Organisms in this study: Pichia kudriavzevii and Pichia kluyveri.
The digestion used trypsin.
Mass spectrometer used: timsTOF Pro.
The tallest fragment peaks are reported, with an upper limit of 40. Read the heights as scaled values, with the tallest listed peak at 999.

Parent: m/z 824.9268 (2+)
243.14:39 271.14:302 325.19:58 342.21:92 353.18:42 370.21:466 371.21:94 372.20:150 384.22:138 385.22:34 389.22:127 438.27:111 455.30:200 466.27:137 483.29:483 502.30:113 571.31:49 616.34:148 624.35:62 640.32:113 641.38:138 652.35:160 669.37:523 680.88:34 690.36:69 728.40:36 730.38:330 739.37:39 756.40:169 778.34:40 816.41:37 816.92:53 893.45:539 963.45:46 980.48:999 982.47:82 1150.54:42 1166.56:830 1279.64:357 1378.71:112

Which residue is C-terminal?
The residue is lysine (K).

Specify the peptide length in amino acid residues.
Residues: 14.

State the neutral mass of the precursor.
Multiplying (m/z − 1.00728) by 2 gives a neutral mass of 1647.839 Da.

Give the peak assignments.
| m/z | ion |
|---|---|
| 271.14 | b3 |
| 342.21 | a4 |
| 353.18 | b4-NH3 |
| 370.21 | b4 |
| 371.21 | y3-H2O |
| 389.22 | y3 |
| 455.30 | a5 |
| 466.27 | b5-NH3 |
| 483.29 | b5 |
| 502.30 | y4 |
| 616.34 | y5 |
| 640.32 | y10^2+ |
| 641.38 | a6 |
| 652.35 | b6-NH3 |
| 669.37 | b6 |
| 730.38 | y6 |
| 739.37 | b7-NH3 |
| 756.40 | b7 |
| 816.41 | p-NH3^2+ |
| 893.45 | y7 |
| 963.45 | y8-NH3 |
| 980.48 | y8 |
| 1166.56 | y9 |
| 1279.64 | y10 |
| 1378.71 | y11 |

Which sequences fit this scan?
GNVVLWSYNNIQNK
Chance of being right: 98%

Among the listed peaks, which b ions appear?
b3, b4, b5, b6 and b7.

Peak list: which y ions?
y3, y4, y5, y6, y7, y8, y9, y10 and y11.

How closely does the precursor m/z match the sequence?
Compared with the calculated m/z (824.9257), the error amounts to +1.3 ppm.